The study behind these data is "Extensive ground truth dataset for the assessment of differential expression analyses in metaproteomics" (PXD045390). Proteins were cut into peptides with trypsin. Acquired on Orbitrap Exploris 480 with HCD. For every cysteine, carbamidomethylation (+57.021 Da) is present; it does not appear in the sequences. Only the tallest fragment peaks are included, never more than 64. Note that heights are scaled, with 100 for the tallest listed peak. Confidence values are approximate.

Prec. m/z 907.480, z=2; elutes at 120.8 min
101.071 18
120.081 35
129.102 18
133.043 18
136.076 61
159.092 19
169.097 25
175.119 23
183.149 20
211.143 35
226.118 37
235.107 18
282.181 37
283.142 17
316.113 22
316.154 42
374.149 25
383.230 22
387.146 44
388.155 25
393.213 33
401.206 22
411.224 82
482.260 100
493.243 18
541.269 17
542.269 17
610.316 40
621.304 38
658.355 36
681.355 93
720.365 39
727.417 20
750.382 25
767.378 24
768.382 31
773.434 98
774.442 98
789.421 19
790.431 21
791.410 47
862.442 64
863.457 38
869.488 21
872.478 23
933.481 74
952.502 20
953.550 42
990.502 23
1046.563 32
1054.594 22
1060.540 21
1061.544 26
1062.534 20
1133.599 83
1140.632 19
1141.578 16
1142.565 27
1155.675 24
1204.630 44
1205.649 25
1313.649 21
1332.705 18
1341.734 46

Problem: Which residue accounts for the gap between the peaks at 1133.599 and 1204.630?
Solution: The gap is 71.031, which matches alanine (A), residue mass 71.037.

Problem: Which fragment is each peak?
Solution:
493.243 y4
621.304 y5 +Q
720.365 y6 +V
791.410 y7 +A
862.442 y8 +A
933.481 y9 +A
1046.563 y10 +L
1133.599 y11 +S
1204.630 y12 +A
1332.705 y13 +Q
411.224 b4
482.260 b5 +A
610.316 b6 +Q
681.355 b7 +A
768.382 b8 +S
952.502 b10 +LA
129.102 y1-H2O
869.488 y9-CH4SO
1140.632 y12-CH4SO
393.213 b4-H2O
750.382 b8-H2O
863.457 b9-H2O
383.230 a4
101.071 Imm-Q

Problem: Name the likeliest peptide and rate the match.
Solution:
- (-17.03)-QVSLAQASLAAAVQQM(+15.99)AK: 0.99

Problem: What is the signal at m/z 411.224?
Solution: The m/z 411.224 peak is b4, meaning the first 4 residues (QVSL), charge 1+.

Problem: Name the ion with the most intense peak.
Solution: m/z 482.260 is identified as b5, representing the first 5 residues (QVSLA), charge 1+.

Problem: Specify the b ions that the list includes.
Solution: b4, b5, b6, b7, b8 and b10.